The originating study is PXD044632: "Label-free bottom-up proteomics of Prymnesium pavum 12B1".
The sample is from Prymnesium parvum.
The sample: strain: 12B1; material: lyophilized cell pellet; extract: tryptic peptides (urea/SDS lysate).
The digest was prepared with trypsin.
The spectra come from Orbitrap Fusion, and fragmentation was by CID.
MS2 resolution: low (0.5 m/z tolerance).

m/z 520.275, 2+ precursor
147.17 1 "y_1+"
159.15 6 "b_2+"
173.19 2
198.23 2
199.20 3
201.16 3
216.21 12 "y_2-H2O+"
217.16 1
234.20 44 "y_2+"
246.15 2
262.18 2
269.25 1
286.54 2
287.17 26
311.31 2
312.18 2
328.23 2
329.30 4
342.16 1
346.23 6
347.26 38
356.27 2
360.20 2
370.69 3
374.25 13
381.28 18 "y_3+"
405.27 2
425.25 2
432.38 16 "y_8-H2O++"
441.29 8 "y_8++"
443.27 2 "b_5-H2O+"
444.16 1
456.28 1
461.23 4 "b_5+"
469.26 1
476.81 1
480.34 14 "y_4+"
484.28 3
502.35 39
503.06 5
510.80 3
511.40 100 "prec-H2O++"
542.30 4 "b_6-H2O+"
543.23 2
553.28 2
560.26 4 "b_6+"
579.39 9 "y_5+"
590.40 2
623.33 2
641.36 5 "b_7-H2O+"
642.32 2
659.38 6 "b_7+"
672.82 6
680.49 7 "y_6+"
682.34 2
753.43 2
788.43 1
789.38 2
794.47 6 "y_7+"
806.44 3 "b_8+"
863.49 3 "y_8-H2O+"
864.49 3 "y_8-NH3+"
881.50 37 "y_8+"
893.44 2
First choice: SASNTVVFSK
How sure: 90%
Alternative assignments: n/a
PTMs: none; Formula: C45H74N12O16; Bond coverage: 8 of 9; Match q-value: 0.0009; Taxon: Prymnesium parvum; Residues whose order the peaks leave open: S1-A2